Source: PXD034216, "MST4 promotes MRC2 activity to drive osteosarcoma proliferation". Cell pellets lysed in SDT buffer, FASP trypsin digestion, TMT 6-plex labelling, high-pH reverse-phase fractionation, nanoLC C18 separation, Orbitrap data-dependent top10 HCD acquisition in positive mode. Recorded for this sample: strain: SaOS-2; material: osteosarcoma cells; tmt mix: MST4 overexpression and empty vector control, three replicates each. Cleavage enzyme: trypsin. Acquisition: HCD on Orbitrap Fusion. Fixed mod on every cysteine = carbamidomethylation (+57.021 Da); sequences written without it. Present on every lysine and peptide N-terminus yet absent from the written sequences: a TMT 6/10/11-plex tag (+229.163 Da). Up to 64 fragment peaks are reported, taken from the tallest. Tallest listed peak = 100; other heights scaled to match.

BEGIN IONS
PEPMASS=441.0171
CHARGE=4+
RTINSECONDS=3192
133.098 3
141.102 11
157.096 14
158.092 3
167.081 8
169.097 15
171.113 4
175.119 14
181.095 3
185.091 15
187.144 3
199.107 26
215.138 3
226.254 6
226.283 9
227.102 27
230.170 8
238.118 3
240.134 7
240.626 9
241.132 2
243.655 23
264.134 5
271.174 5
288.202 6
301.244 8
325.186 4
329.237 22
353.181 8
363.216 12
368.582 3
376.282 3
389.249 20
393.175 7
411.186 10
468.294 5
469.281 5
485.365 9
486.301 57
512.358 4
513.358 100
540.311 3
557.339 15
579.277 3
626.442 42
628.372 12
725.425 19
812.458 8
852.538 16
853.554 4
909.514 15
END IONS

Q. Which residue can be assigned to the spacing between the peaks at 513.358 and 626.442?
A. Here the gap is 113.084, a match for leucine or isoleucine (L/I) with its residue mass of 113.084.

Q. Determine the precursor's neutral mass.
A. Neutral mass = 4 × (m/z − 1.00728) = 1760.039 Da.

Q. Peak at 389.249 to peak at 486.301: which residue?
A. The two peaks differ by 97.052; this matches proline (P), residue mass 97.053.

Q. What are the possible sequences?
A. VLALPEPSPAAPTLR - confident

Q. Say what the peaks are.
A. 141.10: internal-PA-CO, 157.10: internal-PS-CO, 158.09: y1-NH3, 167.08: internal-PS-H2O, 169.10: internal-PA, 171.11: internal-PT-CO, 175.12: y1, 181.10: internal-PT-H2O, 185.09: internal-PS, 187.14: internal-TL-CO, 199.11: internal-PT, 215.14: internal-TL, 227.10: internal-PE, 230.17: intact tag, 240.13: internal-PAA, 243.66: y4++, 271.17: y2-NH3, 288.20: y2, 301.24: a1, 329.24: b1, 353.18: internal-PSPA, 363.22: y7++, 389.25: y3, 411.19: internal-PEPS, 468.29: y4-H2O, 485.37: a3, 486.30: y4, 513.36: b3, 540.31: y5-NH3, 557.34: y5, 579.28: internal-PEPSPA, 626.44: b4, 628.37: y6, 725.43: y7, 812.46: y8, 852.54: b6, 909.51: y9

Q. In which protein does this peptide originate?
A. Plectin (PLEC, Q15149), residues 1187 to 1201.

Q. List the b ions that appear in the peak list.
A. b1, b3, b4 and b6.

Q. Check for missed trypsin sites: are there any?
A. There are none.